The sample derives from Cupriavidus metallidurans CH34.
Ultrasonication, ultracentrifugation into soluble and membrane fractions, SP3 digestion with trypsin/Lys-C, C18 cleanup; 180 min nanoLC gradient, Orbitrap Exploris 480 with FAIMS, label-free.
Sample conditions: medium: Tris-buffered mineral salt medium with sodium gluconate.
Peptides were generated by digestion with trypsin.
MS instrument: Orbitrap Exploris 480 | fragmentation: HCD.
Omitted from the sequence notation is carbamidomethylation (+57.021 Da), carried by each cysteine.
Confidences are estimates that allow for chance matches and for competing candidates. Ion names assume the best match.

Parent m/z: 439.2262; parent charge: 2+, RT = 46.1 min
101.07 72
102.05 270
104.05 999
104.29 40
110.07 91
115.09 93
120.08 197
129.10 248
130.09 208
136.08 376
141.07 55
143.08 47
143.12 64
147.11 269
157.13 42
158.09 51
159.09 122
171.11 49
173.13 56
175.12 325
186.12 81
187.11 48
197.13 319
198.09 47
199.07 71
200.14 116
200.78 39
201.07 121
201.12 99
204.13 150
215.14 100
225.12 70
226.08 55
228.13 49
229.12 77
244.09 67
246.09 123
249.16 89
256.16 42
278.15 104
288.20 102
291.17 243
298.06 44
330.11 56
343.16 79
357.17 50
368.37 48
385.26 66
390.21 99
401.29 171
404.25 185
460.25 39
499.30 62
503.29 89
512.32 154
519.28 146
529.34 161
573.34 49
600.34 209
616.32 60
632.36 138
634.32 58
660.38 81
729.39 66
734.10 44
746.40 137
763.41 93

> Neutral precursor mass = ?
The value is 876.438 Da, the product of (m/z − 1.00728) and 2.

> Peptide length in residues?
The peptide is 8 residues long.

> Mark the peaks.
{"147.11": "y1", "204.13": "y2", "291.17": "y3", "404.25": "y4", "519.28": "y5", "632.36": "y6", "746.40": "y7", "246.09": "b2", "129.10": "y1-H2O", "130.09": "y1-NH3", "186.12": "y2-H2O", "187.11": "y2-NH3", "343.16": "int. NID", "104.05": "Imm-M"}

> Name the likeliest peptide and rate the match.
MNIDLSGK - very strong, 99%

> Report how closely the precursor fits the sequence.
Theoretical m/z 439.2260; mass error +0.4 ppm.